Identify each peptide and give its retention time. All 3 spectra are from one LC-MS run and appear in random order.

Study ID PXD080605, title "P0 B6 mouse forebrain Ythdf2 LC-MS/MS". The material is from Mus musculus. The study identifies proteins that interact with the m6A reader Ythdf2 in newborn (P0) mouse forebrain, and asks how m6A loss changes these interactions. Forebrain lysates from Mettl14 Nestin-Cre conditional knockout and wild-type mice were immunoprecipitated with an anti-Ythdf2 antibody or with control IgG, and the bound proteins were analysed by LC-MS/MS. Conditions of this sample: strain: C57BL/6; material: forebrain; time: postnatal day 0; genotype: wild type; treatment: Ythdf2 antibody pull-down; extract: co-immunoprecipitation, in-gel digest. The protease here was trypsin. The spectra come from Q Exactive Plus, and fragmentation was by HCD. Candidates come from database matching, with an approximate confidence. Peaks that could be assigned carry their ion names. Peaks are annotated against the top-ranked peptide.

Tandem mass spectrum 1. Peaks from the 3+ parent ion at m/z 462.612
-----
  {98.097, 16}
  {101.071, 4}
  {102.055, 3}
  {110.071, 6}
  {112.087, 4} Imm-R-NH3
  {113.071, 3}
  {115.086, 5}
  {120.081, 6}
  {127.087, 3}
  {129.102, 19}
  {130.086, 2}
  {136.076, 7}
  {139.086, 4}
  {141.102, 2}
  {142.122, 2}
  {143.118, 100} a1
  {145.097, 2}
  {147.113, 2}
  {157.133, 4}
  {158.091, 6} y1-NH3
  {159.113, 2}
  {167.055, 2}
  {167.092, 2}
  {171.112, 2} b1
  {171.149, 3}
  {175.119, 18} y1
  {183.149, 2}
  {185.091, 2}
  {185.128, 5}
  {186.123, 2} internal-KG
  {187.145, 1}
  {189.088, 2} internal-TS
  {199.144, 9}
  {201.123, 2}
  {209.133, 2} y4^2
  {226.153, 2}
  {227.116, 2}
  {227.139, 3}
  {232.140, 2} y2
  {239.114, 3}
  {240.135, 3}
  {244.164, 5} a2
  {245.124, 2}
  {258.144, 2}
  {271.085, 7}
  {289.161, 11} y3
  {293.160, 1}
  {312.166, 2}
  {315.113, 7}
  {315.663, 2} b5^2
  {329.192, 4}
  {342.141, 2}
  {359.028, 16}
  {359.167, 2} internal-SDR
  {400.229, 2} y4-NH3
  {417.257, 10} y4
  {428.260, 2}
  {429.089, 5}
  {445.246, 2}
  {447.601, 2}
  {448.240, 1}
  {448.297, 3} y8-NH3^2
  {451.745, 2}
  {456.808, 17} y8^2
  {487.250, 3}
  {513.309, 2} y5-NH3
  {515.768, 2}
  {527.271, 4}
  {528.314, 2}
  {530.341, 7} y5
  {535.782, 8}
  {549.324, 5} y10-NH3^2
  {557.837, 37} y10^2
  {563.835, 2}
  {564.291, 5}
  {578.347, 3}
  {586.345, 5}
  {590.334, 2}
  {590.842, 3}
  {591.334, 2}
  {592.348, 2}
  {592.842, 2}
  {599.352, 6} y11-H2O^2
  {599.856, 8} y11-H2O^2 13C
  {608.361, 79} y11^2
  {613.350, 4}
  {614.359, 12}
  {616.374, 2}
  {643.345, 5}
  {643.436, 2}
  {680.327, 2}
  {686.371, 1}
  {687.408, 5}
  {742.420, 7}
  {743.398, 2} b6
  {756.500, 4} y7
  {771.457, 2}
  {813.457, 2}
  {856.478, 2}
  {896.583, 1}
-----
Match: (+57.02)-ITSDRLLIKGGR, 0.90
tR = 40.8 min

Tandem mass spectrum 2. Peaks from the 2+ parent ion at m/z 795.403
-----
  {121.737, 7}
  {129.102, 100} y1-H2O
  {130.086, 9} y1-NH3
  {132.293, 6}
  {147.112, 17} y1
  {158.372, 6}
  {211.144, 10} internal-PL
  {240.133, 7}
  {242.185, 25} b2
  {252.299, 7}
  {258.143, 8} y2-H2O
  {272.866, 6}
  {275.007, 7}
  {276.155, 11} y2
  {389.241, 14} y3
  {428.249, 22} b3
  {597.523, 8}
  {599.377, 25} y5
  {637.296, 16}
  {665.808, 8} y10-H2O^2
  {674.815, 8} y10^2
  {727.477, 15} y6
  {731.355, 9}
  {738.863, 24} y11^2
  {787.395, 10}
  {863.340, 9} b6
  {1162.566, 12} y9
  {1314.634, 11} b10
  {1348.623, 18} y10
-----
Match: LKE(+57.02)C(+57.02)C(+57.02)DKPLLEK, 0.90
tR = 35.1 min

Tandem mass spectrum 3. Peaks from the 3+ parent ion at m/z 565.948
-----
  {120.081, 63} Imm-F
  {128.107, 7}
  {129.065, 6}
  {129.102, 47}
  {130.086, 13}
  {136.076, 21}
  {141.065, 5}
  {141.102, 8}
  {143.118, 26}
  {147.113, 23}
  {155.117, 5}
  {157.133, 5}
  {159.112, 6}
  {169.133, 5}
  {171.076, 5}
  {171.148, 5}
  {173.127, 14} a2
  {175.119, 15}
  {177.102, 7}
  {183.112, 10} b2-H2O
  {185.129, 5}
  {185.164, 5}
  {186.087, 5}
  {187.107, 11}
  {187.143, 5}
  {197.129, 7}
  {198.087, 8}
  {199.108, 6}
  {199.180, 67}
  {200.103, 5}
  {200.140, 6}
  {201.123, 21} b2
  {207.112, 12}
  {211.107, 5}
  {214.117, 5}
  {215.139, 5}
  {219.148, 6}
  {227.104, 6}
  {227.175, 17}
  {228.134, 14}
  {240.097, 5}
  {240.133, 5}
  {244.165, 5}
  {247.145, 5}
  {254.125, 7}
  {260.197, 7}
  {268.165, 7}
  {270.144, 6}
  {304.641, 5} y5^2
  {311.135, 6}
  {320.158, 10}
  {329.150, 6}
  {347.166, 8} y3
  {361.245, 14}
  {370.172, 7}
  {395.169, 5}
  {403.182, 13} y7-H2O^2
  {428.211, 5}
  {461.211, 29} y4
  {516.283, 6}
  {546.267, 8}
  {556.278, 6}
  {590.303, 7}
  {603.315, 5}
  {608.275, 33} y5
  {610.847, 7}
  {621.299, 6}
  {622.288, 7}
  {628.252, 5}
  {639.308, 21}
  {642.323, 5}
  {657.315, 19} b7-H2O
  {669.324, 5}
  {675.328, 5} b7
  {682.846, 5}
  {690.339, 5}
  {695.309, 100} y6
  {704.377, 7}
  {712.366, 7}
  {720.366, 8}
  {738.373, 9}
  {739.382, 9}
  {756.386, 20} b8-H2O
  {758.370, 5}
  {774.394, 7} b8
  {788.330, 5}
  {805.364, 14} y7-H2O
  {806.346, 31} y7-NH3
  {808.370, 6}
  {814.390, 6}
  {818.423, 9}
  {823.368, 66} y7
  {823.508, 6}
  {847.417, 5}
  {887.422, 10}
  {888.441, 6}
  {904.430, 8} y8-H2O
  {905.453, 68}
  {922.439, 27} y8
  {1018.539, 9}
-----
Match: VTQGTTSVVQSFNRGD, 0.99
tR = 48.4 min